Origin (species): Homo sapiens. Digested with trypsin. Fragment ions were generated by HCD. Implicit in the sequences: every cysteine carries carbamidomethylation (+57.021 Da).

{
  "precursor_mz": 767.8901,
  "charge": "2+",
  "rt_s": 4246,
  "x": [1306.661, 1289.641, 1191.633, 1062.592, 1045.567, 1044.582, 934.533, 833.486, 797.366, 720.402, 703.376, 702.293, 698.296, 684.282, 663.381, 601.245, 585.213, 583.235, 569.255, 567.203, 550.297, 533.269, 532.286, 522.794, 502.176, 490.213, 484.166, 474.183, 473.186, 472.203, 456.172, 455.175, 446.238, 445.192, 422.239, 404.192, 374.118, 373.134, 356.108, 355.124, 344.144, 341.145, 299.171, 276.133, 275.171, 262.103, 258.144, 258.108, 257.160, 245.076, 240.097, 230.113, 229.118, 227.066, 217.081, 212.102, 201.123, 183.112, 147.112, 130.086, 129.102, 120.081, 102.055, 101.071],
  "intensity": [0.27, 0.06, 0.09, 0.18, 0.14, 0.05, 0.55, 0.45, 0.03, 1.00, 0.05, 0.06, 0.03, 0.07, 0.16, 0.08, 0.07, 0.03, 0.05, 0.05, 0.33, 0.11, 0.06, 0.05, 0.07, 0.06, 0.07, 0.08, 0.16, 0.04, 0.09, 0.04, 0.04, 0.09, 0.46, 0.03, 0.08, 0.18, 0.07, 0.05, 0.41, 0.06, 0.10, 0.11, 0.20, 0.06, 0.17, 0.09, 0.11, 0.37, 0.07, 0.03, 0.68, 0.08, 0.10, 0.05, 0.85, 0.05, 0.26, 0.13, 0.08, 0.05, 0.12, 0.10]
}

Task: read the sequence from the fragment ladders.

The precursor is at m/z 767.8901, its charge is 2+, and its neutral mass is 1533.766 Da.

y ladder as read from the C-terminus, with water plus a proton (19.018) as the base:
y1 147.112: +128.094 = K
y2 275.171: +128.059 = Q
y3 422.239: +147.068 = F
y4 550.297: +128.058 = Q
y5 663.381: +113.084 = L/I
y6 720.402: +57.021 = G
y7 833.486: +113.084 = L/I
y8 934.533: +101.047 = T
y9 1062.592: +128.059 = Q
y10 1191.633: +129.041 = E
y11 1306.661: +115.028 = D
How far from the last y ion to MH+? 228.11 = a mass that would fit D + L/I, or E + V, or M + P

b ions: N-terminus first, starting mass one proton (1.007):
b2 229.118: +228.111 = a mass that would fit D + L/I, or E + V, or M + P
b3 344.144: +115.026 = D
b4 473.186: +129.042 = E
b5 601.245: +128.059 = Q
b6 702.293: +101.048 = T

Result: [gap 228.111]DEQTLGLQFQK, incomplete where a mass is shown. L = Leu or Ile.

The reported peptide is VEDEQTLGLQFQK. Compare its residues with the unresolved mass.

228.111 Da is VE, whose residues add up to 228.111.
The whole peptide comes to 1533.767 Da, against 1533.766 measured.

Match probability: 0.99
Matched peaks: 101.071 imm(Q), 102.055 imm(E), 120.081 imm(F), 129.102 y1-H2O, 130.086 y1-NH3, 147.112 y1, 201.123 a2, 212.102 int(QT-H2O), 217.081 int(ED-CO), 227.066 int(ED-H2O), 229.118 b2, 230.113 int(QT), 240.097 int(EQ-H2O), 245.076 int(ED), 257.160 y2-H2O, 258.108 int(EQ), 258.144 y2-NH3, 275.171 y2, 276.133 int(QF), 299.171 int(GLQ), 344.144 b3, 355.124 int(DEQ-H2O), 356.108 int(EDE-H2O), 373.134 int(DEQ), 374.118 int(EDE), 404.192 int(QFQ), 422.239 y3, 445.192 a4, 446.238 int(GLQF), 455.175 b4-H2O, 473.186 b4, 474.183 int(DEQT), 502.176 int(EDEQ), 522.794 y9-H2O++, 532.286 y4-H2O, 533.269 y4-NH3, 550.297 y4, 583.235 b5-H2O, 601.245 b5, 663.381 y5, 684.282 b6-H2O, 702.293 b6, 703.376 y6-NH3, 720.402 y6, 797.366 b7-H2O, 833.486 y7, 934.533 y8, 1044.582 y9-H2O, 1045.567 y9-NH3, 1062.592 y9, 1191.633 y10, 1289.641 y11-NH3, 1306.661 y11